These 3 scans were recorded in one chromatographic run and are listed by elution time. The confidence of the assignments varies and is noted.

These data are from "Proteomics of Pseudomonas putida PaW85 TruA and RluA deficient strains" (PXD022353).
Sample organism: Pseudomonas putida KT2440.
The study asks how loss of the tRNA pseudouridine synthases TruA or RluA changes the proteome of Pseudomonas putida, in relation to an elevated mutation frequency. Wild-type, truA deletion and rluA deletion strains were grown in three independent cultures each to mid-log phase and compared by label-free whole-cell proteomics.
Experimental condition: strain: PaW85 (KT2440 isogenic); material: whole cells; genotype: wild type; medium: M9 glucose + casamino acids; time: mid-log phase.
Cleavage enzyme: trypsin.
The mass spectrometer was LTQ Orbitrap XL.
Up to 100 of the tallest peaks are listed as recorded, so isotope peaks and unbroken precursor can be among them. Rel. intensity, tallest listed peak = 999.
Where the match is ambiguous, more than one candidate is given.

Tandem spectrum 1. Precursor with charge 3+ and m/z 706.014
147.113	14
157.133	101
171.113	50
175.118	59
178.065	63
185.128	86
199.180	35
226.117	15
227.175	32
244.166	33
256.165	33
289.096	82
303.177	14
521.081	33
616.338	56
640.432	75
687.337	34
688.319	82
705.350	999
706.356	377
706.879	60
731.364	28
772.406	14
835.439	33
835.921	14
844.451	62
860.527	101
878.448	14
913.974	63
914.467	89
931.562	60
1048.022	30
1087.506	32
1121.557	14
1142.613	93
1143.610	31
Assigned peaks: y1 = 175.118; y2 = 303.177; y5 = 616.338; y6 = 731.364; y7 = 844.451; y10 = 1142.613; y15++ = 878.448; y16++ = 913.974; b2 = 289.096; y16++ iso1 = 914.467; y10 iso1 = 1143.610
Peptide: C(cam)QATFDLHGQILDAIEQR picked at isotope +1 [90%]
Neutral mass: 2115.020 Da (M+1 peak)

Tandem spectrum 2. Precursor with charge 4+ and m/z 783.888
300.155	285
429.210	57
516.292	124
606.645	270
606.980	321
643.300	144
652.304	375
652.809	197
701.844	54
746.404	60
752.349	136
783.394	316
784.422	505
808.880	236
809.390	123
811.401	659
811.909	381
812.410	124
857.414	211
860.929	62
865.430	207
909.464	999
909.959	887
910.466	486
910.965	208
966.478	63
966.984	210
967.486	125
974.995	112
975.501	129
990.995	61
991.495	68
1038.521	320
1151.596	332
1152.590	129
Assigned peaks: y13++ = 752.349; y14++ = 808.880; y15++ = 865.430; b12++ = 652.304; b13++ = 701.844; b12-H2O++ = 643.300; internal GLE = 300.155; b12++ iso1 = 652.809
Peptide: EMVAHLHDAGLEVILDVVYNHTAEGNER picked at isotope +1 [60%]
Neutral mass: 3131.523 Da (M+1 peak)

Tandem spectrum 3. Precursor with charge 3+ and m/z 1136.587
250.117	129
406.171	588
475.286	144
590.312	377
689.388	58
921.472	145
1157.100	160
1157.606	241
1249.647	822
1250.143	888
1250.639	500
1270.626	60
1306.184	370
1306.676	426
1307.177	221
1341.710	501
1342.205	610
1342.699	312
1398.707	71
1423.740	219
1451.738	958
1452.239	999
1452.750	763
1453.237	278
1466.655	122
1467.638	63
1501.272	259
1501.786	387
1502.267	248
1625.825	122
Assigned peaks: y4 = 475.286; y22++ = 1157.100; y24++ = 1249.647; y25++ = 1306.184; y26++ = 1341.710; y28++ = 1451.738; y29++ = 1501.272; b3 = 406.171; a2 = 250.117; y22++ iso1 = 1157.606; y24++ iso1 = 1250.143; y24++ iso2 = 1250.639; y25++ iso1 = 1306.676; y25++ iso2 = 1307.177; y26++ iso1 = 1342.205; y26++ iso2 = 1342.699; y28++ iso1 = 1452.239; y28++ iso2 = 1452.750
Peptide: NYQVGYALGQGQSLEEAVNRLGEVAEGVNTLK picked at isotope +1 [30%]; alternatively NYQVGYALGQGQSLEEAVNRLGEVAEGVNTIK picked at isotope +1 [30%]
These differ only by I and L, which have the same mass.
Neutral mass: 3406.739 Da (M+1 peak)